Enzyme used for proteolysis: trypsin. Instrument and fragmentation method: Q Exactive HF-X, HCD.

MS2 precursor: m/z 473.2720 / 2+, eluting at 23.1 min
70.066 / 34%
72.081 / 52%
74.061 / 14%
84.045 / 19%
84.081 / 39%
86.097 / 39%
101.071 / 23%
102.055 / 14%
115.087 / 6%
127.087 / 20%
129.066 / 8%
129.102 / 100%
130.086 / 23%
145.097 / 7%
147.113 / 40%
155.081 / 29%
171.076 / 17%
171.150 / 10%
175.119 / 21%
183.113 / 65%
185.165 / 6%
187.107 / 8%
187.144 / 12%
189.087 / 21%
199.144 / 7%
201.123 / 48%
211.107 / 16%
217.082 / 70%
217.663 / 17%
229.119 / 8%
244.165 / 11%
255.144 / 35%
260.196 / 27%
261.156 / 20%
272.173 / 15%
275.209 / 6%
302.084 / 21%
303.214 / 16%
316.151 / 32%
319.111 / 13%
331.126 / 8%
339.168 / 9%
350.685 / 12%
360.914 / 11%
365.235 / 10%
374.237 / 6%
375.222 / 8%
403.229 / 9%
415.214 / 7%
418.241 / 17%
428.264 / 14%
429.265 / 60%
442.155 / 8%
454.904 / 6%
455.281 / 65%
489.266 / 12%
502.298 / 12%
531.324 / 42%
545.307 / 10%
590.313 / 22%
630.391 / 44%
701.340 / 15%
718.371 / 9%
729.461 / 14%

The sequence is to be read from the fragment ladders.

Precursor at m/z 473.2720 and 2+, hence neutral mass 944.529 Da.

y ions read from the C-terminal end; the starting point is water plus a proton (19.018):
y1 147.113: +128.095 = K
y2 303.214: +156.101 = R
y3 418.241: +115.027 = D
y4 531.324: +113.083 = L/I
y5 630.391: +99.067 = V
y6 729.461: +99.070 = V
MH+ exceeds the last y ion by 216.08, corresponding to a gap that could be C + L/I, or D + T, or E + S

b ladder, read from the N-terminal end, beginning with a proton (1.007):
b2 217.082: +216.075 = a gap that could be C + L/I, or D + T, or E + S
b3 316.151: +99.069 = V
b4 415.214: +99.063 = V

Putting the steps together: (216.075 Da)VVLDRK. This is not a full sequence. Each L may be isoleucine.

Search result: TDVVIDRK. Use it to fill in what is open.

TD weighs 216.075, for the gap of 216.075.
Total: 944.529 Da calculated, 944.529 Da from the precursor.

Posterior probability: 0.99
Peak identities:
- 129.10: y1-18
- 217.08: b2
- 72.08: immonium V
- 630.39: y5
- 531.32: y4
- 147.11: y1
- 86.10: immonium L/I
- 84.08: immonium K-17
- 316.15: b3
- 130.09: y1-17
- 189.09: a2
- 418.24: y3
- 303.21: y2
- 74.06: a1
- 729.46: y6
- 365.24: y6^2
- 415.21: b4
Probable second peptide in the scan: EVQTNDLK, charge 2, m/z 473.75; its peaks: b2 229.12, y2 260.20, y3 375.22, y4 489.27, y5 590.31, y6 718.37